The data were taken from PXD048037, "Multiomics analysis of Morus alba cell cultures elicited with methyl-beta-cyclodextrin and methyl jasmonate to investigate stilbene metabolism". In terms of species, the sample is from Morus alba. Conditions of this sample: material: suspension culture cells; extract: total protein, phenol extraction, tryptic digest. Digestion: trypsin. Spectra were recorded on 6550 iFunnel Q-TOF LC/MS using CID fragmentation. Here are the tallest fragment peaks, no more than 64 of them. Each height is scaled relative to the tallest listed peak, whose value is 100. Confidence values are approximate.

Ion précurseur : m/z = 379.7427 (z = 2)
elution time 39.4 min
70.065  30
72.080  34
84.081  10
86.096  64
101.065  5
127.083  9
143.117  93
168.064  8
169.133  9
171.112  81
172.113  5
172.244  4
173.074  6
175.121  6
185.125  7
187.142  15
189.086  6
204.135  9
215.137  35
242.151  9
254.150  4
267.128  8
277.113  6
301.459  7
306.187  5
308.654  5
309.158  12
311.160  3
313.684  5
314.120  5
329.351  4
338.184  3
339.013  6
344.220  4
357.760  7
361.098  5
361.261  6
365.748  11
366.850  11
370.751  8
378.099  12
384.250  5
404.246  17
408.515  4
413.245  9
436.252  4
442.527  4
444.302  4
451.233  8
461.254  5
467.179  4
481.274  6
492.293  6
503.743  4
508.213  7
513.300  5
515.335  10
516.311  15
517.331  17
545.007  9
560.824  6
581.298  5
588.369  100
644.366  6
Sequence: AVALSLGK 95%
PTMs: none; Molecular formula: C34H63N9O10; Monoisotopic mass: 757.4698 Da; Precursor error: +1.4 ppm; Backbone bonds with an ion: 5 of 7; Protein match: 3-oxoacyl-[acyl-carrier-protein] reductase (L484_006732, W9RTD1); Neutral mass: 757.471 Da
Peak annotations:
72.080: immonium V
84.081: immonium K-NH3
86.096: immonium L/I
143.117: a2
171.112: b2
172.113: b2 isotope
185.125: int AL
204.135: y2
242.151: b3
344.220: y7++
404.246: y4
517.331: y5
588.369: y6